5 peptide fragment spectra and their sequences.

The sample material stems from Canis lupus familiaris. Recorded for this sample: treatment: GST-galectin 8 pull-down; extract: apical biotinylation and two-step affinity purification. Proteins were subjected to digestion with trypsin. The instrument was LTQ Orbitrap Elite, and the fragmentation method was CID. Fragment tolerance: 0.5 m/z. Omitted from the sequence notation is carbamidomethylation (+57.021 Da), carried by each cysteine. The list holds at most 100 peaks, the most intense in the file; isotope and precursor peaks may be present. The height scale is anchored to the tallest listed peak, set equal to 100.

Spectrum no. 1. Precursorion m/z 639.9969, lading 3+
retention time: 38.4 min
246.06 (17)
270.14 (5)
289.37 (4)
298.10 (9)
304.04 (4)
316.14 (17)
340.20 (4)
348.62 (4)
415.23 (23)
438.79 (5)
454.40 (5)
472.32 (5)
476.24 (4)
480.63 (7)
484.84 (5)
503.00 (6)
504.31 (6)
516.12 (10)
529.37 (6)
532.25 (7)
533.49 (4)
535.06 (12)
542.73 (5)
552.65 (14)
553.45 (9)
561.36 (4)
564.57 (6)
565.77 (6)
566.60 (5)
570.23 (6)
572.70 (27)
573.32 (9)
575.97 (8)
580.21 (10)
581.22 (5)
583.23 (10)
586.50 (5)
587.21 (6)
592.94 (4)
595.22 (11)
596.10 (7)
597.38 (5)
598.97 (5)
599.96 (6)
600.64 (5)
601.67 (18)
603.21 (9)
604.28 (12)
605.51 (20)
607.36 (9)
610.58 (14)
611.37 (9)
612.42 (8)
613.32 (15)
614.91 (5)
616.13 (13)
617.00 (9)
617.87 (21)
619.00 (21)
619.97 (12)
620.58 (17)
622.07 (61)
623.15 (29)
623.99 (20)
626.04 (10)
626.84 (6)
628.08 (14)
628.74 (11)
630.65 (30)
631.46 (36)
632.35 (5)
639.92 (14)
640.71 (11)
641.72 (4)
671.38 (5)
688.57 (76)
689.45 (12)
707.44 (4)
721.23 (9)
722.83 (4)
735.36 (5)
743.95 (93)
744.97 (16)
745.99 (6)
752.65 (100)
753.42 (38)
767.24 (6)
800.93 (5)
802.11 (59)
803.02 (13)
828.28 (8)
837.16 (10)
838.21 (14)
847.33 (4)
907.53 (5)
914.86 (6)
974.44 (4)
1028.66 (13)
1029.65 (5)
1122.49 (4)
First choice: DSLVQSSPHVALSHVDAR, probability 99%
Precursor mass error: -0.8 ppm | Order not shown by the fragments: D1-L3, S6-A11, H14-D16, A17-R18
Fragment annotation: 246.06 [y2]; 298.10 [b3-18]; 316.14 [b3]; 415.23 [b4]; 535.06 [y15^3]; 561.36 [b11^2]; 580.21 [y5-17]; 581.22 [y5-17+i]; 597.38 [y5]; 601.67 [y11^2 or y17^3]; 613.32 [b6-17]; 617.87 [b12^2]; 688.57 [y13^2]; 752.65 [y14^2]; 802.11 [y15^2]; 837.16 [b16^2]

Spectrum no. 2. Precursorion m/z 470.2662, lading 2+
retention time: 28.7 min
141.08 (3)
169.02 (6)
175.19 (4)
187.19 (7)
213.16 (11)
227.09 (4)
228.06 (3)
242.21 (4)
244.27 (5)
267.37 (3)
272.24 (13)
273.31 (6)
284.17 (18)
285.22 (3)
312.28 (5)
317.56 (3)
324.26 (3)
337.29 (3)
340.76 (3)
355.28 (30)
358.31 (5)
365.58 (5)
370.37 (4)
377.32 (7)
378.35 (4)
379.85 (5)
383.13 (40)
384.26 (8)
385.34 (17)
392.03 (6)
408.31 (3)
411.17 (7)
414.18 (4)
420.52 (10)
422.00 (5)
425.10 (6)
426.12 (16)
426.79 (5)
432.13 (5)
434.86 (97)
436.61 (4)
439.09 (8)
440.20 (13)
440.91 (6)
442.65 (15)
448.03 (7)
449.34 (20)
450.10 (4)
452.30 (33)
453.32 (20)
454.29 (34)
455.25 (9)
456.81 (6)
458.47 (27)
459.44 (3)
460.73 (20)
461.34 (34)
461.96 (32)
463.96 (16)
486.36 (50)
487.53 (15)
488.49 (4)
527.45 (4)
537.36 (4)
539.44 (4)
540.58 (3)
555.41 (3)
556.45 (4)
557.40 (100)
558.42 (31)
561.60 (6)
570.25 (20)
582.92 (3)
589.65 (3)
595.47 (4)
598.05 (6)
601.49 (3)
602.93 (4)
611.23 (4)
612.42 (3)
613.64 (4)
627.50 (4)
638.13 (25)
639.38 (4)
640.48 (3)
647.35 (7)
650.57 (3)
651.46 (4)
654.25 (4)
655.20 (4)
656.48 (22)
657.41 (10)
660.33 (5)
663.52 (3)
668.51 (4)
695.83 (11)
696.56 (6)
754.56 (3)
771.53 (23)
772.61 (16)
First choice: APDVATLPR, probability 99%
Precursor mass error: -0.7 ppm | Order not shown by the fragments: none
Fragment annotation: 175.19 [y1]; 272.24 [y2]; 284.17 [b3]; 355.28 [a4]; 383.13 [b4]; 384.26 [b4+i]; 385.34 [y3]; 434.86 [y8^2]; 454.29 [b5]; 455.25 [b5+i]; 461.34 [precursor-18^2]; 486.36 [y4]; 487.53 [y4+i]; 537.36 [b6-18]; 555.41 [b6]; 557.40 [y5]; 558.42 [y5+i]; 656.48 [y6]; 657.41 [y6+i]; 668.51 [b7]; 771.53 [y7]

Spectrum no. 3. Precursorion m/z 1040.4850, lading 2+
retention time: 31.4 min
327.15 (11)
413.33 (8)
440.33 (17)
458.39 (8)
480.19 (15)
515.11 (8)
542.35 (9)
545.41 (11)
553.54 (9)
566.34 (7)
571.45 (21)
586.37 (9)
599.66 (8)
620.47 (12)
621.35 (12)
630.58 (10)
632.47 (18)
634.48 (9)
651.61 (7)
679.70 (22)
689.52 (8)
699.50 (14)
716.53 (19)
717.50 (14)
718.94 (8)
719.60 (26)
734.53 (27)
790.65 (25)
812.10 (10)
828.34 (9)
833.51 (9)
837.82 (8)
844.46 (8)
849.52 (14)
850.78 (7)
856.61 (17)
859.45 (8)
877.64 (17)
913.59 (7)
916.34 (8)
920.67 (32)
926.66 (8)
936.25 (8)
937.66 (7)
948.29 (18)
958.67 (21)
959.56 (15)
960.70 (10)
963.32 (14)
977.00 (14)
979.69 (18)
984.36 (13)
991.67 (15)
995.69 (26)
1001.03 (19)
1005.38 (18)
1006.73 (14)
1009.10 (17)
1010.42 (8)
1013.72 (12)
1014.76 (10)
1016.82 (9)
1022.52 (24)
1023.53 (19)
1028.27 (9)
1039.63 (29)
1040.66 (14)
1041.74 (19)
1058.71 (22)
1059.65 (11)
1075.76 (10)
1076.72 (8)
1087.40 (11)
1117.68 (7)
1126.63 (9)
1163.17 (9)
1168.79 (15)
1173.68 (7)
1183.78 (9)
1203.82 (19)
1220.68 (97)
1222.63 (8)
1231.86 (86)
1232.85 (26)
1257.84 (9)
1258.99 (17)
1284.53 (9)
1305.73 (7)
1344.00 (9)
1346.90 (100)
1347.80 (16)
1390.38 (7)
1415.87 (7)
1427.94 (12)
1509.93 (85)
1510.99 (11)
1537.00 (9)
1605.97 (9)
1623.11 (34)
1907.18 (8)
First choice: ETNLLYDPQESASSNQQR, probability 99%
Precursor mass error: +2.4 ppm | Order not shown by the fragments: E1-L4, P8-Q9, N15-R18
Fragment annotation: 413.33 [y3-18]; 440.33 [b4-18]; 458.39 [b4]; 545.41 [y4]; 553.54 [b5-18]; 571.45 [b5]; 632.47 [y5]; 716.53 [b6-18]; 719.60 [y6]; 734.53 [b6]; 790.65 [y7]; 812.10 [y14^2]; 849.52 [b7]; 877.64 [y8]; 1006.73 [y9]; 1117.68 [y10-17]; 1203.82 [b10]; 1231.86 [y11]; 1232.85 [y11+i]; 1344.00 [b12-18]; 1346.90 [y12]; 1347.80 [y12+i]; 1509.93 [y13]; 1510.99 [y13+i]; 1605.97 [y14-17]; 1623.11 [y14]

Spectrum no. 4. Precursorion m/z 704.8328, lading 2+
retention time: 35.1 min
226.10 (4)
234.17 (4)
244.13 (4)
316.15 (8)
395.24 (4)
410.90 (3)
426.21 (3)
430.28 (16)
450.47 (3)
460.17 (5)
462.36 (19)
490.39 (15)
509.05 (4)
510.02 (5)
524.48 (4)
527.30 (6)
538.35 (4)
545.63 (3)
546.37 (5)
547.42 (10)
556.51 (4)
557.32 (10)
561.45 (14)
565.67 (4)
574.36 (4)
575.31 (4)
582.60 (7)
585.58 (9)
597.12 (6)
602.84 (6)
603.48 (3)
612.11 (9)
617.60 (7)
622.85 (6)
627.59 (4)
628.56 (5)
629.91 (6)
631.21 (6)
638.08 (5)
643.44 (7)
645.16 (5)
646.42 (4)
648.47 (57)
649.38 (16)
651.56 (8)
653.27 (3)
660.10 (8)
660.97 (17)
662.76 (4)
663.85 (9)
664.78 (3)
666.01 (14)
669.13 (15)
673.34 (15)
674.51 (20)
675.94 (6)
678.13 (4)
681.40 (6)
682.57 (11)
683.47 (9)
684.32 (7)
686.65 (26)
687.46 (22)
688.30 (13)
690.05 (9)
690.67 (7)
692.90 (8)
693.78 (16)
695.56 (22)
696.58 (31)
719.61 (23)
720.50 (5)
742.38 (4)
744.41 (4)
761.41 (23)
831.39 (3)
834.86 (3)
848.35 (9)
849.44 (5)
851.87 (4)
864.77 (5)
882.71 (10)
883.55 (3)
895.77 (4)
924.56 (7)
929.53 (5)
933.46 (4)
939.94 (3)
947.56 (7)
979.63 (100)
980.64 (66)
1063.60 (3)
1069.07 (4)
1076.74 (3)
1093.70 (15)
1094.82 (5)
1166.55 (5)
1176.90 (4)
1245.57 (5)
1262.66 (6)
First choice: GEENPYASVDLSK, probability 99%
Precursor mass error: -0.5 ppm | Order not shown by the fragments: G1-E2, D10-L11
Fragment annotation: 234.17 [y2]; 316.15 [b3]; 430.28 [b4]; 462.36 [y4]; 490.39 [y9^2]; 527.30 [b5]; 547.42 [y10^2]; 561.45 [y5]; 612.11 [y11^2]; 648.47 [y6]; 649.38 [y6+i]; 673.34 [b6-17]; 719.61 [y7]; 720.50 [y7+i]; 744.41 [b7-17]; 761.41 [b7]; 831.39 [b8-17]; 848.35 [b8]; 849.44 [b8+i]; 882.71 [y8]; 883.55 [y8+i]; 929.53 [b9-18]; 947.56 [b9]; 979.63 [y9]; 980.64 [y9+i]; 1093.70 [y10]; 1094.82 [y10+i]; 1245.57 [b12-17]; 1262.66 [b12]

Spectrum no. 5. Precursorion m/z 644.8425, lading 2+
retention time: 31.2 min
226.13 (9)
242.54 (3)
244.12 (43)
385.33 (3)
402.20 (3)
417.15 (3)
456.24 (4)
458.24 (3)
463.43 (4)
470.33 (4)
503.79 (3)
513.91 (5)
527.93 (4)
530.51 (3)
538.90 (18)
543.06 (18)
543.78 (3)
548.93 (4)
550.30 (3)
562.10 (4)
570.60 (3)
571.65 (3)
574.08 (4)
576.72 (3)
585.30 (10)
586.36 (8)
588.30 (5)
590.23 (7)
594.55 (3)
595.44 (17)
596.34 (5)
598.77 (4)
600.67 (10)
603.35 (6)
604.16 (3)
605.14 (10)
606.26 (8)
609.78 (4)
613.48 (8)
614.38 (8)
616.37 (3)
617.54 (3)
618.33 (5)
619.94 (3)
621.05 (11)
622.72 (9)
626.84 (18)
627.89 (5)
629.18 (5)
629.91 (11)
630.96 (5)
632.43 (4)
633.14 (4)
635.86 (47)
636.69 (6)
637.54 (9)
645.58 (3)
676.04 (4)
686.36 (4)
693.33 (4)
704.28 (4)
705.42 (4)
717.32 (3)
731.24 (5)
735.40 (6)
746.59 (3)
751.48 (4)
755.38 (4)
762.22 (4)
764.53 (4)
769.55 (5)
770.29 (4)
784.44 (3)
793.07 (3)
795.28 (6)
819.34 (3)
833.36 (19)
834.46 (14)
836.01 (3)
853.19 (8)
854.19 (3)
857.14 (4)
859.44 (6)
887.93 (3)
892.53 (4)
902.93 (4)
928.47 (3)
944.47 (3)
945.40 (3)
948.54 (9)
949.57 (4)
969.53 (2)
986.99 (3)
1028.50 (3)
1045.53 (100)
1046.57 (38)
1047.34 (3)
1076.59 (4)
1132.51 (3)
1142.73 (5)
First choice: VLKEDTFPDPK, probability 99%
Precursor mass error: -0.5 ppm | Order not shown by the fragments: P8-D9, P10-K11
Fragment annotation: 226.13 [y2-18]; 244.12 [y2]; 456.24 [y4]; 470.33 [b4]; 538.90 [y9^2]; 585.30 [b5]; 595.44 [y10^2]; 603.35 [y5]; 604.16 [y5+i]; 635.86 [precursor-18^2]; 704.28 [y6]; 819.34 [y7]; 833.36 [b7]; 948.54 [y8]; 949.57 [y8+i]; 1028.50 [b9-17]; 1045.53 [b9]; 1046.57 [b9+i]; 1076.59 [y9]